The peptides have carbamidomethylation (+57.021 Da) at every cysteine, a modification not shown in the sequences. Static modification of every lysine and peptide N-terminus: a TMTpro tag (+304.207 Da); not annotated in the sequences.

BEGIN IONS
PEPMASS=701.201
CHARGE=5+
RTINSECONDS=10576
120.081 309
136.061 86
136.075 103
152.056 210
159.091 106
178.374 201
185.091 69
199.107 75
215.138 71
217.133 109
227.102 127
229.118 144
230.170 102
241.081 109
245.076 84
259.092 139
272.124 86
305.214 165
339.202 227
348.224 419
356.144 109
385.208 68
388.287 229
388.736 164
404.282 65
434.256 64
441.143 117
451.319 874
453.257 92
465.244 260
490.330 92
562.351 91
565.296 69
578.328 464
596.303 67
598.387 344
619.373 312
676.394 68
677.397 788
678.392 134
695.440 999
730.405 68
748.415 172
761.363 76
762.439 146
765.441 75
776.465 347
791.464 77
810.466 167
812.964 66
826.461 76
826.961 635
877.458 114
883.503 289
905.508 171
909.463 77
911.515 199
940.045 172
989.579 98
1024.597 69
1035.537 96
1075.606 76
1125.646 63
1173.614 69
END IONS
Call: CIVVEEGKEILVGDVGATITDPFK
Chance of being right: 0.99
Chemical formula: C139[13C]21H264N30[15N]6O47S
Backbone bonds with an ion: 18 of 23
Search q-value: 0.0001
From protein: Destrin (Dstn, Q9R0P5)
Protein's organism: Mus musculus
Ions assigned: {"imm. F": 120.081, "int(TI)": 215.138, "int(VE)": 229.118, "int(EE-18)": 241.081, "int(EE)": 259.092, "int(VGD)": 272.124, "tag ion": 305.214, "y3^2": 348.224, "int(LVGD)": 385.208, "y1": 451.319, "b1": 465.244, "int(GK)": 490.330, "int(KE)": 562.351, "b2": 578.328, "y2": 598.387, "int(EGK)": 619.373, "b3": 677.397, "y3": 695.440, "int(EEGK)": 748.415, "b8^2": 762.439, "b4": 776.465, "y4": 810.466, "b9^2": 826.961, "b10^2": 883.503, "b5": 905.508, "y5": 911.515, "b11^2": 940.045, "b12^2": 989.579, "y6": 1024.597, "b14^2": 1075.606, "y7": 1125.646}

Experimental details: Taxonomy: Mus musculus. Recorded for this sample: material: pancreas tissue; extract: phosphopeptide enrichment (Fe-NTA). Proteins were digested with trypsin. Instrument = Orbitrap Fusion Lumos; fragmentation = HCD.